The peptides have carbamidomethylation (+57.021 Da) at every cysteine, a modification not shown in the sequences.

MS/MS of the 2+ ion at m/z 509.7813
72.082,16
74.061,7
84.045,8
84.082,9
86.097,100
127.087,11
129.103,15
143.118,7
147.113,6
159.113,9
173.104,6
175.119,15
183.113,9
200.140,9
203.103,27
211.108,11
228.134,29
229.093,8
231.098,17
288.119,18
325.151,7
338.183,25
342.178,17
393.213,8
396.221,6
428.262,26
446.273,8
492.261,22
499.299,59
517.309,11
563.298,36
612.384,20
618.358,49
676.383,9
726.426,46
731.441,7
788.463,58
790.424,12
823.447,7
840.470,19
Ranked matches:
- TEGITALSAR (0.99)
Modified residues: none
Elemental formula: C42H75N13O16
Calculated mass: 1017.5455 Da
Share of listed intensity explained: 52%
Cleavages seen: 6 of 9
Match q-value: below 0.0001
Neutral mass: 1017.548 Da
Residues the ladder does not order: T1-E2, L7-A9
Annotation:
* 74.061 = a1
* 84.045 = Imm-E-18
* 86.097 = Imm-L/I
* 175.119 = y1
* 203.103 = a2
* 231.098 = b2
* 288.119 = b3
* 428.262 = y4-18
* 446.273 = y4
* 499.299 = y5-18
* 517.309 = y5
* 618.358 = y6
* 731.441 = y7
* 788.463 = y8
Looks chimeric with: INNLAGLM(ox)R [z=2] - b2 228.134, b3 342.178, y4 492.261, y5 563.298, y6 676.383, y7 790.424

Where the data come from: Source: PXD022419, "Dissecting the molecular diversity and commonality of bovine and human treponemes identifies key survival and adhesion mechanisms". The sample: organism: Treponema phagedenis; material: cell pellet. Enzyme: trypsin. Spectra were acquired on Q Exactive.